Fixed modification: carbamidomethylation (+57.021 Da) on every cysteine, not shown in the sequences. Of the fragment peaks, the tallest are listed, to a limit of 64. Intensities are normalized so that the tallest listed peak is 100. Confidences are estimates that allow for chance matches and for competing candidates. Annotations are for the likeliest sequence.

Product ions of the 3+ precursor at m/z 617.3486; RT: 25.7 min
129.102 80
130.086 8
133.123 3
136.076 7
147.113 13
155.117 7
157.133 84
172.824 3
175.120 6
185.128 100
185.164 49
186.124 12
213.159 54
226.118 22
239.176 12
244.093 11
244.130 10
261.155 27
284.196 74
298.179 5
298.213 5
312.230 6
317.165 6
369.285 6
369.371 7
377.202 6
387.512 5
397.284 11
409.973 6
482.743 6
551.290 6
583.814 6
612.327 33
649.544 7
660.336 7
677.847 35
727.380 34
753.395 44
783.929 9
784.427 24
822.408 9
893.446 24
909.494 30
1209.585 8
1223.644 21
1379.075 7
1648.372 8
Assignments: 185.13 b2, 157.13 a2, 129.10 y1-H2O, 284.20 b3, 213.16 internal-LV, 185.16 internal-LV-CO, 753.40 y7, 677.85 y13 2+, 727.38 y14 2+, 612.33 y12 2+, 909.49 y9, 261.16 y2, 1223.64 y12, 147.11 y1, 186.12 internal-GK, 397.28 b4, 244.13 y2-NH3, 783.93 y15 2+, 130.09 y1-NH3, 583.81 y11 2+, 317.17 internal-MGK, 377.20 y7 2+, 312.23 internal-VLV, 369.29 a4
Best match: ALVLVMGKEGVHGGQLNK
Chance of being right: 99%
Calculated monoisotopic mass: 1849.0244 Da; Precursor error: -0.2 ppm; Share of listed intensity explained: 79%; Bond coverage: 10 of 17; Protein match: Profilin (PROF2, B5XDX4); Protein positions: 108-125; Observed mass: 1849.024 Da

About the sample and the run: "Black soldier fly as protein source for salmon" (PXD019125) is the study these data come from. Sample organism: Salmo salar. Experimental condition: material: skin mucus; time: 7 weeks of feeding. The peptides result from digestion with trypsin. Spectra were recorded on Q Exactive using HCD fragmentation.